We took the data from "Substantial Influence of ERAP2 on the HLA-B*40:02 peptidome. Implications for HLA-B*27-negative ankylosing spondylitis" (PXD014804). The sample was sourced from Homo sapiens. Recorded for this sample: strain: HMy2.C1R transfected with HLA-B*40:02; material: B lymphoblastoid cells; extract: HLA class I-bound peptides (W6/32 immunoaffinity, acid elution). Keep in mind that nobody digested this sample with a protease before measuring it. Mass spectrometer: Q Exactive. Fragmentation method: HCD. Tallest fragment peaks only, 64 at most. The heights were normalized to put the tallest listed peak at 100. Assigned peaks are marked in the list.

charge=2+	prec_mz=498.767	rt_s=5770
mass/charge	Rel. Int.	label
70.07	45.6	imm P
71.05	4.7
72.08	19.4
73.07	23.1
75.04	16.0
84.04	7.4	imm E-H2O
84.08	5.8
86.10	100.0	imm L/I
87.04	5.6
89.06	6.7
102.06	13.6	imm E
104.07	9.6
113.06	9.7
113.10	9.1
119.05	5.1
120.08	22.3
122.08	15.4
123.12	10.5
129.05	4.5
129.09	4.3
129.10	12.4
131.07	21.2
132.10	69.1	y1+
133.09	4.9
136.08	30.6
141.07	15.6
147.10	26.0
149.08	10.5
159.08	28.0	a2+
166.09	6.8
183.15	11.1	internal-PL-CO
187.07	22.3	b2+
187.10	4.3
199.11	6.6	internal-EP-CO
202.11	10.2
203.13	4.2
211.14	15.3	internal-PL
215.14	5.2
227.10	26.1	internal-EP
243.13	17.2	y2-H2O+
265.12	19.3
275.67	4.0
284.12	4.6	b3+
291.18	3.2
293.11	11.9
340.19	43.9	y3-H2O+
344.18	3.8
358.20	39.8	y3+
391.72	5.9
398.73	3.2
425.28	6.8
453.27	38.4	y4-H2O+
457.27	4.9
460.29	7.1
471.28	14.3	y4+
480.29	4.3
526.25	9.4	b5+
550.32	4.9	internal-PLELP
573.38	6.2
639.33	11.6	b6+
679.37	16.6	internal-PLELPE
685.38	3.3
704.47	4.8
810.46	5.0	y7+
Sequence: GEPLELPEL
Conf.: 99%
Alternative assignments: nothing close
Mods: none; Formula: C45H73N9O16; Calculated mass: 995.5175 Da; Share of listed intensity explained: 57%; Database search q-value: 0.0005; Residues whose order the peaks leave open: G1-E2, L4-E5, P7-E8